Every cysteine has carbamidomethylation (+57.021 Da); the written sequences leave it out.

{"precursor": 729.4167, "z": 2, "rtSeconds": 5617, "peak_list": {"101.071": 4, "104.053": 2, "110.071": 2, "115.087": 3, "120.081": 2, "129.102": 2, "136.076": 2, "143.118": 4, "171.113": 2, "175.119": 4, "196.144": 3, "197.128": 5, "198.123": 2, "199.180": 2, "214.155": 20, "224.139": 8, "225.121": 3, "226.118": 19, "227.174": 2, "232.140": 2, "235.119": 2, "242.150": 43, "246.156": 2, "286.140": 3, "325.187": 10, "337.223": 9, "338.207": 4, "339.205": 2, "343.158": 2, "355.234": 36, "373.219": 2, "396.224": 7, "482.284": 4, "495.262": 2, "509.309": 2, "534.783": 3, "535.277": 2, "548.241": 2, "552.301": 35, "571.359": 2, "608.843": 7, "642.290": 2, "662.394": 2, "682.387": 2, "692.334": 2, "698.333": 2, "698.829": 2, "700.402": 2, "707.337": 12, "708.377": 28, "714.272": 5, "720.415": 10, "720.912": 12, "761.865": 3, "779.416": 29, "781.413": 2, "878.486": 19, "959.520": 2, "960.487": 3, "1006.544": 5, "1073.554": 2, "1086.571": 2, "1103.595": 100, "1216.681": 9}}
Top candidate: QLLPQVAPEHVAR (confidence 0.99)
PTMs: none; Elemental formula: C65H108N20O18; Calculated monoisotopic mass: 1456.8150 Da; Precursor error: +2.6 ppm; Intensity explained: 85%; Bonds covered: 9 of 12; Observed mass: 1456.819 Da
Peaks accounted for:
y10	1103.595
b2	242.150
b3	355.234
y10(2+)	552.301
y7	779.416
y6	708.377
a2	214.155
y8	878.486
internal PQ	226.118
p-18(2+)+i	720.912
internal PQV	325.187
p-18(2+)	720.415
b3-18	337.223
y11	1216.681
b2-18	224.139
y11(2+)	608.843
internal PQVA	396.224
y9	1006.544
y1	175.119
y4	482.284
internal VA-28	143.118
b3-17	338.207
a1	101.071
b2-17	225.121
internal LPQ	339.205
internal VA	171.113
y10-17	1086.571
y2	246.156
b9-17	959.520
immonium H	110.071
internal PQ-28	198.123
y9-17(2+)	495.262
internal LL-28	199.180
internal LL	227.174

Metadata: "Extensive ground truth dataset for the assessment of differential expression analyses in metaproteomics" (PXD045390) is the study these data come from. Proteolytic enzyme: trypsin. Peptides were fragmented with HCD and the spectra were recorded on Orbitrap Exploris 480.